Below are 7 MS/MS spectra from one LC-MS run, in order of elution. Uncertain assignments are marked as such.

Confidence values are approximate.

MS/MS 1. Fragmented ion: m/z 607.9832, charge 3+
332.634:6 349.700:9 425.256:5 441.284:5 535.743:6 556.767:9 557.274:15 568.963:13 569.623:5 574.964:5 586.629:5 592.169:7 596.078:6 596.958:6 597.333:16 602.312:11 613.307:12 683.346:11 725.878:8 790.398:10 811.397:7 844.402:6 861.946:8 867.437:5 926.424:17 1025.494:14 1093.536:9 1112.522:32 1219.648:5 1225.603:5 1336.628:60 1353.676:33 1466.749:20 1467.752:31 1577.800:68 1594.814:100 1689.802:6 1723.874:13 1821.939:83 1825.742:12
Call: VQQLQISVDQHGDNLK
Conf.: secure
Next best: n/a
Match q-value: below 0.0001
Labelled peaks: 556.767 -> y10²⁺, 574.964 -> y15³⁺, 597.333 -> b5, 602.312 -> precursor-NH3³⁺, 613.307 -> y11²⁺, 683.346 -> y6, 811.397 -> y7, 861.946 -> y15²⁺, 926.424 -> y8, 1025.494 -> y9, 1112.522 -> y10, 1225.603 -> y11, 1336.628 -> y12-NH3, 1353.676 -> y12, 1466.749 -> y13, 1467.752 -> y13 13C, 1577.800 -> y14-NH3, 1594.814 -> y14, 1821.939 -> precursor

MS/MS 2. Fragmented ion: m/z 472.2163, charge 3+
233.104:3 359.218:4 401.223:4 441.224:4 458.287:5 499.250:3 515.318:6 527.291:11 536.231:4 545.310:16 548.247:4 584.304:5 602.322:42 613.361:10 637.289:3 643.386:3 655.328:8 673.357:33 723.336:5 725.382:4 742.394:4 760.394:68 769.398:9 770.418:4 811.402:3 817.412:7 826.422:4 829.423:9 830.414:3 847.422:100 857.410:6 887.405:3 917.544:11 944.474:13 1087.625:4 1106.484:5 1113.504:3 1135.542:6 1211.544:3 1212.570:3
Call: SAFDM[Oxidation]SHGFFPR
Conf.: outside chance
Next best: NEFM[Oxidation]SVTERER via the M+1 peak (outside chance)
Labelled peaks for the leading candidate: 760.394 -> y6, 829.423 -> y7-H2O, 847.422 -> y7

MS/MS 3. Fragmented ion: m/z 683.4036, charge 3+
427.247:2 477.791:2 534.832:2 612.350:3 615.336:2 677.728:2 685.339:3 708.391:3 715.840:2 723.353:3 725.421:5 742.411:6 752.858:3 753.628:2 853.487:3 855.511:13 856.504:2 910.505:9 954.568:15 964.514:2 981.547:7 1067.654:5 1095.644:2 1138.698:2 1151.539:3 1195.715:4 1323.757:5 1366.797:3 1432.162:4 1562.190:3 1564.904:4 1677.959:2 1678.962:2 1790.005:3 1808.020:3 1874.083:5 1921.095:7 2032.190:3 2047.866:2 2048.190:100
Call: KLQNQLQGAIVIERPNVK
Conf.: secure
Next best: n/a
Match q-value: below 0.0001
Labelled peaks: 427.247 -> b7²⁺, 477.791 -> y8²⁺, 612.350 -> b5, 677.728 -> precursor-NH3³⁺, 708.391 -> b6-NH3, 725.421 -> b6, 742.411 -> y6, 853.487 -> b7, 855.511 -> y7, 910.505 -> b8, 954.568 -> y8, 964.514 -> b9-NH3, 981.547 -> b9, 1067.654 -> y9, 1138.698 -> y10, 1195.715 -> y11, 1323.757 -> y12, 1564.904 -> y14, 1678.962 -> y15, 1790.005 -> y16-NH3, 2048.190 -> precursor

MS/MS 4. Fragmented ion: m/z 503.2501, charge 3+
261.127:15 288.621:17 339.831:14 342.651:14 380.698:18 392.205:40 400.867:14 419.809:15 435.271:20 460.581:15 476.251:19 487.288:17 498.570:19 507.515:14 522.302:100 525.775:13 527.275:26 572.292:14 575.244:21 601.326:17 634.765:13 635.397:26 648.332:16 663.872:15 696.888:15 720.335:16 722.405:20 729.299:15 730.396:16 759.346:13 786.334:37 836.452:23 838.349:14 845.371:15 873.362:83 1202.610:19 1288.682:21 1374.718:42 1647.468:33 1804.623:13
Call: DSSREPGGSLSFLR
Conf.: probable
Next best: n/a
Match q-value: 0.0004
Labelled peaks: 435.271 -> y3, 522.302 -> y4, 575.244 -> b5, 601.326 -> y11-NH3²⁺, 635.397 -> y5, 786.334 -> b8, 836.452 -> y8, 845.371 -> a9, 873.362 -> b9, 1288.682 -> y12-NH3, 1374.718 -> y13-H2O

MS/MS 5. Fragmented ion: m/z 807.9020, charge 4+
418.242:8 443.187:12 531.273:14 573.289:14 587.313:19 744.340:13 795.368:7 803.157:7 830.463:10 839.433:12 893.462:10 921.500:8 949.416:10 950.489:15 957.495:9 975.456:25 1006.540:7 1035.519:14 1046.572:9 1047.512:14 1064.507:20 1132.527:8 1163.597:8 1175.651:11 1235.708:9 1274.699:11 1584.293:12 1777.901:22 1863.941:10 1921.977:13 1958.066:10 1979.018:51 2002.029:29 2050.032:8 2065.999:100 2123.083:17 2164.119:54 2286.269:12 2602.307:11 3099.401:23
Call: KAPGFGGFGSSAVSGGSTAAM[Oxidation]ITETIIETDKPK
Conf.: probable
Next best: n/a
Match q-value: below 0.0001
Labelled peaks: 573.289 -> b13-H2O²⁺, 587.313 -> y10²⁺, 830.463 -> y7, 975.456 -> b11-H2O, 1064.507 -> b12, 1163.597 -> b13, 1274.699 -> y11, 1777.901 -> y16, 1921.977 -> y18, 1979.018 -> y19, 2002.029 -> y20-CH4SO, 2065.999 -> y20

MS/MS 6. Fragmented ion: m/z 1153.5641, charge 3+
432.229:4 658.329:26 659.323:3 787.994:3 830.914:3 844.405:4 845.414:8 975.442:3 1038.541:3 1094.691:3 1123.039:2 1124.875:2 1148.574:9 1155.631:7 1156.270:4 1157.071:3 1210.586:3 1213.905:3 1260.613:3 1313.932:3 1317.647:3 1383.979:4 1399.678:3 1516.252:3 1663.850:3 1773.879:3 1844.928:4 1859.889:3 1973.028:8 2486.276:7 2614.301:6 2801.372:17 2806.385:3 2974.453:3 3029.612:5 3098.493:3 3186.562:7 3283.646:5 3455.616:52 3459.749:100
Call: LRGM[Oxidation]DLEETSVLTQALAQSGQQLEWPEAWR
Conf.: probable
Next best: n/a
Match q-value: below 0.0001
Labelled peaks: 432.229 -> y3, 658.329 -> y5, 830.914 -> b15²⁺, 844.405 -> y6, 1123.039 -> b21²⁺, 1399.678 -> y11, 1773.879 -> b16, 1844.928 -> b17, 1973.028 -> b18, 2486.276 -> b23, 2801.372 -> b25, 3098.493 -> b28

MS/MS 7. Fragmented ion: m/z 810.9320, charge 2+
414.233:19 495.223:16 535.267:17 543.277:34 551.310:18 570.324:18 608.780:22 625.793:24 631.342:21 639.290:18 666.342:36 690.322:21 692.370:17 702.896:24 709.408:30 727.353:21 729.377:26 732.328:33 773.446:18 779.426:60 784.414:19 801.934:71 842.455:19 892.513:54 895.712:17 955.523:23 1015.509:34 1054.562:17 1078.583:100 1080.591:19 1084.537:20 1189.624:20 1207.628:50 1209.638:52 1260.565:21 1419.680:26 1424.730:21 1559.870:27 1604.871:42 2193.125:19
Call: VTNVEWLLDALYGK
Conf.: probable
Next best: n/a
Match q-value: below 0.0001
Labelled peaks: 414.233 -> b4, 543.277 -> b5, 551.310 -> y5, 666.342 -> y6, 779.426 -> y7, 801.934 -> precursor-H2O²⁺, 892.513 -> y8, 955.523 -> b8, 1078.583 -> y9, 1189.624 -> y10-H2O, 1207.628 -> y10

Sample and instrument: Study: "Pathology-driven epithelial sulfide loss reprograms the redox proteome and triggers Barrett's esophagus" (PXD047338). Sample organism: Homo sapiens. Experimental condition: material: esophageal biopsy. Digestion protease: trypsin. The peptides were measured on timsTOF Pro 2.